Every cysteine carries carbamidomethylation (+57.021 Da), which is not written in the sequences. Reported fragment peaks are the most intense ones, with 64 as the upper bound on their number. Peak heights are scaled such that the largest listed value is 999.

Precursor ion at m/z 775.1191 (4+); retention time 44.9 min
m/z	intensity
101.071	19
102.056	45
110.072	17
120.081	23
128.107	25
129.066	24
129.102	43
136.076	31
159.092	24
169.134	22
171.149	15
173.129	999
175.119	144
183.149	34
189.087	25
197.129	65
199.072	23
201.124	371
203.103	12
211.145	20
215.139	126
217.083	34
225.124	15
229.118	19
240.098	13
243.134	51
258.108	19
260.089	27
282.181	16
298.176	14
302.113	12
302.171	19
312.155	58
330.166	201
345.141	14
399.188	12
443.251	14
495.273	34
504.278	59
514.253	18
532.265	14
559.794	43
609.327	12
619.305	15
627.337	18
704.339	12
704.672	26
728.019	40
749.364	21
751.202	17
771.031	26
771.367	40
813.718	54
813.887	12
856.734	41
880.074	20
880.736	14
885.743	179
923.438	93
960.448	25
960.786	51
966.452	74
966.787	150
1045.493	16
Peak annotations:
  175.119 y_1
  504.278 y_4
  619.305 y_5
  495.273 y_8²⁺
  559.794 y_9²⁺
  749.364 y_12²⁺
  813.887 y_13²⁺
  704.339 y_17³⁺
  728.019 y_18³⁺
  771.031 y_19³⁺
  813.718 y_20³⁺
  856.734 y_21³⁺
  885.743 y_22³⁺
  923.438 y_23³⁺
  966.452 y_24³⁺
  201.124 b_2
  330.166 b_3
  443.251 b_4
  312.155 b_3-H2O
  173.129 a_2
  302.171 a_3
  189.087 SE-CO internal
  197.129 TI-H2O internal
  199.072 SE-H2O internal
  215.139 TI internal
  217.083 SE internal
  225.124 LE-H2O internal
  229.118 DL internal
  240.098 EQ-H2O internal
  243.134 LE internal
  258.108 EQ internal
  345.141 SEQ internal
  101.071 Imm-Q
  102.056 Imm-E
  136.076 Imm-Y
  704.672 y_17³⁺+i
  771.367 y_19³⁺+i
  966.787 y_24³⁺+i
Potential peptides:
* SLEISEQEAAQREESYEETIRDLSER: 99%
Modifications: none
Formula: C127H205N37O53
Monoisotopic mass: 3096.4483 Da
Precursor mass error: -0.3 ppm
Cleavages seen: 15 of 25

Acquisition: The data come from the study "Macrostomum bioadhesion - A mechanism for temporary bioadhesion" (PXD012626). Sample organism: Macrostomum lignano. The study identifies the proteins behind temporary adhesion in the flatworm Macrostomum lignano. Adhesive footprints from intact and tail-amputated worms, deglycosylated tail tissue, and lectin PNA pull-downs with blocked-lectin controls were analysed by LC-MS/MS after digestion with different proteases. Sample details: strain: DV1. Proteolysis: trypsin. Acquisition: HCD on Q Exactive.